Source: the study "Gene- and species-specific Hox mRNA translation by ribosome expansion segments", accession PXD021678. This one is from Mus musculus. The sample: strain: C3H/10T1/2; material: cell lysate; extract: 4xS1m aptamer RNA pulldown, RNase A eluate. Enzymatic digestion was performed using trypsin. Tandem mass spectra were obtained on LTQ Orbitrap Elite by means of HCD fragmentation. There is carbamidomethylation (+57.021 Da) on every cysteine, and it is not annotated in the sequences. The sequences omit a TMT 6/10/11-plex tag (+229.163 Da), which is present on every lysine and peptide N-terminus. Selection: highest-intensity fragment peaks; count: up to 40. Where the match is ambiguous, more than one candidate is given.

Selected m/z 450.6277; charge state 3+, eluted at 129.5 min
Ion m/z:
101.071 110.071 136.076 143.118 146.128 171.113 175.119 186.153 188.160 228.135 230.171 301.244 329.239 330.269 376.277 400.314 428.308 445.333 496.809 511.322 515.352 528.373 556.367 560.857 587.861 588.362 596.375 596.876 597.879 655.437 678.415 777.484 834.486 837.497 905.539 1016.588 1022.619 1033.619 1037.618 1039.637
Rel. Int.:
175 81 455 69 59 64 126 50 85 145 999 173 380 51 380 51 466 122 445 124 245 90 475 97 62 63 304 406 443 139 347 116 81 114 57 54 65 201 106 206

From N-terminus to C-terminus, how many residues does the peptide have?
Residues: 7.

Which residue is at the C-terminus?
It is lysine (K).

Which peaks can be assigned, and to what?
376.277 (y1 +K), 511.322 (y6(2+)), 329.239 (b1 +V), 428.308 (b2 +V), 556.367 (b3 +Q), 655.437 (b4 +V), 515.352 (y2-17), 678.415 (y3-17), 777.484 (y4-17), 905.539 (y5-17), 301.244 (a1), 400.314 (a2), 528.373 (a3), 228.135 (int VQ), 101.071 (Q immonium), 136.076 (Y immonium), 230.171 (intact tag)

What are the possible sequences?
VVQVYRK (almost certain)

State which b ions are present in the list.
b1, b2, b3 and b4.

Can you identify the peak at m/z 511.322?
The annotation at m/z 511.322 is y6(2+), which stands for the last 6 residues (VQVYRK), charge 2+.

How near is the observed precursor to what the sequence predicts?
By calculation the m/z is 450.6272, which means an error of +1.2 ppm.

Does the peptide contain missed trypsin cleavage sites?
Uncut after R6; total 1.